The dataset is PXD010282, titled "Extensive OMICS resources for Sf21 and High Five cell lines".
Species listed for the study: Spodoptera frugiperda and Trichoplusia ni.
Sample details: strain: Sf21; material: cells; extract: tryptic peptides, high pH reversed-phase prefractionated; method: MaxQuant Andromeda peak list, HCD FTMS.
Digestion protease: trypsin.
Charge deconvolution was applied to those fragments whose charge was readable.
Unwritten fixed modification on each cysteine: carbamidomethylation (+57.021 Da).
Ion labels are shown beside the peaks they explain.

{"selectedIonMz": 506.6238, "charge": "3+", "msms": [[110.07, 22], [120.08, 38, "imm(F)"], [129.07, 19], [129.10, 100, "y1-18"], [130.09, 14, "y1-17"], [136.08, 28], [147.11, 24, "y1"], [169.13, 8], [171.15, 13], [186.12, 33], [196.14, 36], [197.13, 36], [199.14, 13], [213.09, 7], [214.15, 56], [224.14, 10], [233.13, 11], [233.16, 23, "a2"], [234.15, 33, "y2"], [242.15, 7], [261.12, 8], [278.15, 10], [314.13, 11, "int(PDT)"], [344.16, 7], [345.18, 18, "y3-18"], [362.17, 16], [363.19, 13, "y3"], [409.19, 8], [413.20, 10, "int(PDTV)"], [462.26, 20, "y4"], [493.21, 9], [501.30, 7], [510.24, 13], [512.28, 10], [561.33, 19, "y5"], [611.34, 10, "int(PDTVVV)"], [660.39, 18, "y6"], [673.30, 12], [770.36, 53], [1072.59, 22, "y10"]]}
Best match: IFGKPDTVVVVESK, probability 0.99
PTMs: none
Theoretical neutral mass: 1516.8501 Da
Precursor mass error: -0.3 ppm
Intensity explained: 45%
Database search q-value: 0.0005
Order not fixed by the main ion series: I1-K4, P5-V8